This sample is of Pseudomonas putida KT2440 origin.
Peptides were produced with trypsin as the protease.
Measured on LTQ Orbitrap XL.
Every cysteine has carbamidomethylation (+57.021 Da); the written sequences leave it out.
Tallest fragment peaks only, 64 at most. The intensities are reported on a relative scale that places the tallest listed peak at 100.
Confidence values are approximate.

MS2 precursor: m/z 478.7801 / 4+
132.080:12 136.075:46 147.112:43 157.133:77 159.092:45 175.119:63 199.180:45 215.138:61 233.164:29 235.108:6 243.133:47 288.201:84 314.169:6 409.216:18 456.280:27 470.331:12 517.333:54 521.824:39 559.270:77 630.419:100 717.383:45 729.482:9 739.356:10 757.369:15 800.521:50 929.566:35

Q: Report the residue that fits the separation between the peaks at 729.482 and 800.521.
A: The two peaks differ by 71.039; this matches alanine (A), residue mass 71.037.

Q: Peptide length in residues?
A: Number of residues: 17.

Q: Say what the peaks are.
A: 147.112 = y1 | 517.333 = y4 | 630.419 = y5 | 729.482 = y6 | 800.521 = y7 | 929.566 = y8 | 521.824 = y9^2+ | 559.270 = b5 | 757.369 = b7 | 456.280 = y8-H2O^2+ | 739.356 = b7-H2O | 215.138 = internal TI | 243.133 = internal LE | 314.169 = internal LEA

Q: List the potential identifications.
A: VKDTDPTILEAVLEKLK [0.99]

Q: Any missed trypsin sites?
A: Missed sites: 2, after K2 and K15.

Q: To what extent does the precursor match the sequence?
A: Taking 478.7805 as the calculated m/z, the error equals -0.8 ppm.

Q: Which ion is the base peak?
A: At m/z 630.419: y5, corresponding to the last 5 residues (LEKLK), charge 1+.